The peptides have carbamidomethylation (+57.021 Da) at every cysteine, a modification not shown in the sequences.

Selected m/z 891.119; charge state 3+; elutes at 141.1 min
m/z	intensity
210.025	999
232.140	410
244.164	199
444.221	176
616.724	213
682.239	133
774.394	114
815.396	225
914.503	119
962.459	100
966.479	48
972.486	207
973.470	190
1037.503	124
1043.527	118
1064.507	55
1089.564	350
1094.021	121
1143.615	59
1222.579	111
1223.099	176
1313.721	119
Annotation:
- y2, 232.140
- y21³⁺, 815.396
- y8, 972.486
- y4, 444.221
- y18²⁺, 1037.503
- y19²⁺, 1094.021
- y9, 1043.527
- y21²⁺, 1222.579
First choice: VKKELEGYLTDNTHAWTLQPDGR
Conf.: 90%
Competing matches: none in contention
Modified residues: none; Formula: C118H183N33O38; Explained intensity: 34%; Bonds covered: 7 of 22; Source protein: Polyphosphate kinase (ppk, Q88CG4); Position in protein: 674-696; Neutral mass: 2670.335 Da; Residues the ladder does not order: V1-K2, K3-E4, E6-H14, W16-Q19, P20-D21, G22-R23

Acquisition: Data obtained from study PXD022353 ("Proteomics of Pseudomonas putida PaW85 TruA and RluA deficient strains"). Organism(s): Pseudomonas putida KT2440. Sample conditions: strain: PaW85 (KT2440 isogenic); material: whole cells; genotype: rluA deletion; medium: M9 glucose + casamino acids; time: mid-log phase. Proteins were subjected to digestion with trypsin. Measured on LTQ Orbitrap XL.